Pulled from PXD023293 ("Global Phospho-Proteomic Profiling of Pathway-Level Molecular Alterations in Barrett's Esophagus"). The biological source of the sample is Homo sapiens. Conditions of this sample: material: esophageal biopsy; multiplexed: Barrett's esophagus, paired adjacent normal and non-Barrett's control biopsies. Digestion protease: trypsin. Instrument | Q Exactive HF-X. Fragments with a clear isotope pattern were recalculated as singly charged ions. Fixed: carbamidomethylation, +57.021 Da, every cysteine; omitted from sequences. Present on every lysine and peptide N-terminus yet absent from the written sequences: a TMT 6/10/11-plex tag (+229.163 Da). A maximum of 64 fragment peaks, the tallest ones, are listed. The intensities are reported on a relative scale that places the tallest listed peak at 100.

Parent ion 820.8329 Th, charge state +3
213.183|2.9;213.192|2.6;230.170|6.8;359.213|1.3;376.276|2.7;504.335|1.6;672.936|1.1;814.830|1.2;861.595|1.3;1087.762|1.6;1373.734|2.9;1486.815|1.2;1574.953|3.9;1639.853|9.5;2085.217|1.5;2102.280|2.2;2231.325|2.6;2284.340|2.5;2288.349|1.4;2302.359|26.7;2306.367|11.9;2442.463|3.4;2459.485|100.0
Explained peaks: [(376.276, "y1"), (504.335, "y2"), (861.595, "y3"), (1087.762, "y5"), (672.936, "y7^2+"), (2102.280, "y12"), (359.213, "b1"), (1373.734, "b8"), (1486.815, "b9"), (2085.217, "b12"), (814.830, "p-18^3+"), (230.170, "whole tag")]
Top candidate: EAAEKEQELLKQK (high, 90%)
Modified residues: only the fixed ones
Molecular formula: C98[13C]16H194N22[15N]4O32
Precursor mass error: -0.1 ppm
Matched intensity: 13%
Protein match: Guanylate-binding protein 6 (GBP6, Q6ZN66)
Taxon: Homo sapiens
Measured neutral mass: 2459.477 Da